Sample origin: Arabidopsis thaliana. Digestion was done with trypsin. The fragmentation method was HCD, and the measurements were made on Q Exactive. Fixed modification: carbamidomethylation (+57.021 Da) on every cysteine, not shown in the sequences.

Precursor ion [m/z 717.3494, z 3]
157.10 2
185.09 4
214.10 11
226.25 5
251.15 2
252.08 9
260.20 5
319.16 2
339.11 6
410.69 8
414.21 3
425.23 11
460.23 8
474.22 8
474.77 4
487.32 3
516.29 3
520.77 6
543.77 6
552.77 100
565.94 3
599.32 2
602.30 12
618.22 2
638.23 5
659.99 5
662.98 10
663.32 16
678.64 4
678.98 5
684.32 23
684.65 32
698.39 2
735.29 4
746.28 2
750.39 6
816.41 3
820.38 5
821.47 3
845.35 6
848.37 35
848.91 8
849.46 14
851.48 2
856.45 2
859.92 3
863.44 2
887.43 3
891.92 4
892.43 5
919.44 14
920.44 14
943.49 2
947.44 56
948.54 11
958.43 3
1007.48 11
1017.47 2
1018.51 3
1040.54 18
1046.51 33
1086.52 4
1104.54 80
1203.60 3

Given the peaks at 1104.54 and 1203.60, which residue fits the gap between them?
The distance between the peaks is 99.06, which fits the residue mass of valine (V), 99.07.

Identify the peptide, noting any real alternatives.
* IHYS[Phospho]GPLVVPSGNM[Oxidation]DQVLK (confidence 99%)

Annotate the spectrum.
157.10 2 int(PS-CO)
185.09 4 int(PS)
214.10 11 ?
226.25 5 ?
251.15 2 b2
252.08 9 ?
260.20 5 y2
319.16 2 b6-H3PO4²⁺
339.11 6 ?
410.69 8 ?
414.21 3 b3
425.23 11 b8-H3PO4²⁺
460.23 8 ?
474.22 8 b8²⁺
474.77 4 b9-H3PO4²⁺
487.32 3 y4
516.29 3 ?
520.77 6 y10-CH4SO²⁺
543.77 6 y10-H2O²⁺
552.77 100 y10²⁺
565.94 3 ?
599.32 2 ?
602.30 12 y11²⁺
618.22 2 int(PSGNM[Oxidation]D)
638.23 5 b5
659.99 5 ?
662.98 10 ?
663.32 16 ?
678.64 4 ?
678.98 5 ?
684.32 23 ?
684.65 32 ?
698.39 2 ?
735.29 4 b6
746.28 2 ?
750.39 6 b7-H3PO4
816.41 3 ?
820.38 5 a7
821.47 3 ?
845.35 6 ?
848.37 35 b7
848.91 8 ?
849.46 14 b8-H3PO4
851.48 2 ?
856.45 2 y8-CH4SO
859.92 3 ?
863.44 2 y7
887.43 3 ?
891.92 4 ?
892.43 5 ?
919.44 14 ?
920.44 14 y8
943.49 2 y9-CH4SO
947.44 56 b8
948.54 11 b9-H3PO4
958.43 3 ?
1007.48 11 y9
1017.47 2 ?
1018.51 3 a9
1040.54 18 y10-CH4SO
1046.51 33 b9
1086.52 4 y10-H2O
1104.54 80 y10
1203.60 3 y11

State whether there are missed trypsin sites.
No.